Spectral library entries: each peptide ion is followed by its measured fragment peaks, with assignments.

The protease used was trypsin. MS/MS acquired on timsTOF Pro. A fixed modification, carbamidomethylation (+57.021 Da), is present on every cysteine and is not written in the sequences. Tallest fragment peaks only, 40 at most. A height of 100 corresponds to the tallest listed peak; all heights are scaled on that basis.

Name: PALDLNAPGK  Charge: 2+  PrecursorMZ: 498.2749
247.139	15	?
300.153	15	int. ALD
301.182	100	y3
302.182	26	?
303.609	18	?
309.144	24	?
343.124	20	?
388.623	20	?
392.175	16	?
396.222	16	int. LNAP
410.271	22	?
414.197	20	int. DLNA
424.250	18	?
443.788	25	?
443.800	50	?
444.169	16	?
451.663	16	?
452.209	18	?
468.203	16	?
486.261	33	y5
494.227	25	?
521.158	18	?
530.676	15	?
540.188	15	?
573.299	16	?
575.271	15	?
585.219	16	?
588.082	17	?
599.346	20	y6
628.309	18	?
639.111	15	?
649.318	15	?
696.365	23	y7-H2O
714.365	63	y7
718.862	18	?
799.936	18	?
808.277	15	?
827.445	53	y8
898.490	50	y9
1040.484	15	?
ID confidence: 99%

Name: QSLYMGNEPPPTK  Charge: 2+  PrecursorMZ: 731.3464
203.078	8	?
305.945	8	?
329.180	25	b3
345.211	12	y3
405.131	8	?
442.270	10	?
447.216	23	?
475.211	25	b4-NH3
492.240	14	b4
503.728	8	?
513.242	8	?
539.312	100	y5
568.264	8	?
577.197	8	?
595.220	11	?
614.325	8	?
624.257	9	?
629.753	8	?
630.795	8	?
650.351	8	y6-H2O
665.238	11	?
669.361	14	?
674.283	7	?
722.343	52	p-H2O 2+
722.834	34	p-NH3 2+
733.340	40	?
783.377	8	?
784.277	9	?
823.407	11	?
839.415	80	y8
842.431	9	?
893.400	10	?
894.410	18	?
907.371	13	?
952.436	7	y9-H2O
970.451	43	y9
995.350	10	?
1067.543	9	?
1133.520	22	y10
1334.626	8	?
ID confidence: 99%